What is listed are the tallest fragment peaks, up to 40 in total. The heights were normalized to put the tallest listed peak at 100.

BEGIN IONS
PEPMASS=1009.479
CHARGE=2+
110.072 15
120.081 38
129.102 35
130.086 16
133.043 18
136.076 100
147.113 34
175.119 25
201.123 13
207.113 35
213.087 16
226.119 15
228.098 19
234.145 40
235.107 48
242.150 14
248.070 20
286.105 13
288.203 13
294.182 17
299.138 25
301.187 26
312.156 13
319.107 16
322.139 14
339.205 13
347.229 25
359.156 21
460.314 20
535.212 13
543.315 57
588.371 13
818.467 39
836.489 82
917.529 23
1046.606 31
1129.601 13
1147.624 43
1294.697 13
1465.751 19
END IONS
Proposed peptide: YASC[+57.0215]AGNFTEVTEQLLSK, 50% / YASC[+57.0215]AGNFTEVTEQILSK, 50%
Interpreted peaks for the first candidate:
- 120.08: imm(F)
- 129.10: y(1)-H2O
- 130.09: y(1)-NH3
- 133.04: imm(C(cam))
- 136.08: imm(Y)
- 147.11: y(1)
- 201.12: internal VT
- 207.11: a(2)
- 234.15: y(2)
- 235.11: b(2)
- 242.15: internal QL
- 248.07: internal SC[+57.0215]
- 319.11: internal ASC[+57.0215]
- 322.14: b(3)
- 347.23: y(3)
- 359.16: internal TEQ
- 460.31: y(4)
- 588.37: y(5)
- 818.47: y(7)
- 917.53: y(8)
- 1129.60: y(10)-H2O
- 1147.62: y(10)
- 1294.70: y(11)
- 1465.75: y(13)

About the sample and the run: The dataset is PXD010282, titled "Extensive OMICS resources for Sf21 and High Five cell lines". The study covers Spodoptera frugiperda and Trichoplusia ni. Conditions of this sample: strain: Sf21; material: cells; extract: tryptic peptides, high pH reversed-phase prefractionated; method: MaxQuant Andromeda peak list, HCD FTMS. Digest: trypsin. The peak lists were processed by MaxQuant, which moves fragments of known charge to their 1+ m/z.